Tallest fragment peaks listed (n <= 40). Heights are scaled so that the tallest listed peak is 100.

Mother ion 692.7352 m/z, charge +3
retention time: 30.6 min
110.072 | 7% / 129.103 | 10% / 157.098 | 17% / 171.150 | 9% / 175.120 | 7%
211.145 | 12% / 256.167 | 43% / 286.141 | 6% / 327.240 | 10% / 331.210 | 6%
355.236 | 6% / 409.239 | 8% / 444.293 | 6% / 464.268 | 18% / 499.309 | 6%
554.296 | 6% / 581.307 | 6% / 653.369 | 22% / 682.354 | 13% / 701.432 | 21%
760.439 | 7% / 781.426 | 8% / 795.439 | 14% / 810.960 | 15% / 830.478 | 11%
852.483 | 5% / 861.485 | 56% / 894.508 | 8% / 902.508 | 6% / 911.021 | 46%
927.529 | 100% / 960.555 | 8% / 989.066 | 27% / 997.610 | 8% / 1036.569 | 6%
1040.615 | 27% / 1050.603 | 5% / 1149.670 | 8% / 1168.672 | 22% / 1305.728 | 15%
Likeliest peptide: VGVVTTTLHQLPEGTVLGVR (prob. 99%)
PTMs: none
Molecular formula: C92H158N26O28
Theoretical neutral mass: 2075.1739 Da
Precursor error: +4.8 ppm
Matched intensity: 84%
Cleavages seen: 15 of 19
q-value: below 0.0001
Protein: NAD(P)H-flavin reductase (SAMN02745219_00969, A0A1M6DM10)
Residues: 79-98
Observed mass: 2075.184 Da
Residues the ladder does not order: T7-L8, G14-V16, G18-V19
Assignments: 110.072 [H immonium]; 129.103 [a2]; 157.098 [b2]; 175.120 [y1]; 211.145 [internal-LP]; 256.167 [b3]; 327.240 [a4]; 331.210 [y3]; 355.236 [b4]; 444.293 [y4]; 464.268 [y9^2]; 653.369 [y12^2]; 701.432 [y7]; 760.439 [y14^2]; 810.960 [y15^2]; 830.478 [y8]; 852.483 [y16-18^2]; 861.485 [y16^2]; 902.508 [y17-17^2]; 911.021 [y17^2]; 927.529 [y9]; 960.555 [y18^2]; 989.066 [y19^2]; 1040.615 [y10]; 1149.670 [b11]; 1168.672 [y11]; 1305.728 [y12]

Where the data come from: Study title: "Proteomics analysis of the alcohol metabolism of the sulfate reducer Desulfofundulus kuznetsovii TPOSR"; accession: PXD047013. The sample was taken from Desulfofundulus sp. TPOSR. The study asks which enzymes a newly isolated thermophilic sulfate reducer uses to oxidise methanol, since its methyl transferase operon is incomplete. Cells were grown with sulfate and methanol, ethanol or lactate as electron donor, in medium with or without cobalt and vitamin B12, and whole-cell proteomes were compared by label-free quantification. Protein digestion was performed with trypsin. How were the spectra acquired? On Orbitrap Exploris 480, using HCD.